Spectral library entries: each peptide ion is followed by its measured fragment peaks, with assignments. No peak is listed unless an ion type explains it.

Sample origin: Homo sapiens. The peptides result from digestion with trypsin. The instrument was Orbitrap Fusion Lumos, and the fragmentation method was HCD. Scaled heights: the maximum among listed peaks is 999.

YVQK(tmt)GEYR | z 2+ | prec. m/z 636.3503
136.075 435 immonium Y
158.092 80 y1-NH3
175.119 341 y1
230.170 259 tag ion
235.144 447 a2
263.139 79 b2
321.156 135 y2-NH3
338.182 999 y2
391.197 41 b3
441.258 56 y5++
486.327 42 QK(tmt) internal
496.771 53 y6-NH3++
505.286 164 y6++
507.218 28 y4-NH3
524.247 100 y4
544.330 46 K(tmt)GE internal
554.820 140 y7++
627.351 122 prec-H2O++
627.844 284 prec-NH3++
672.389 105 QK(tmt)GE internal
720.462 43 a4
748.457 122 b4
805.479 143 b5
864.479 101 y5-NH3
881.511 57 y5
906.525 260 a6
934.521 704 b6
992.537 182 y6-NH3
1009.560 153 y6
1091.607 35 y7-NH3
1108.623 35 y7
Certainty: 99%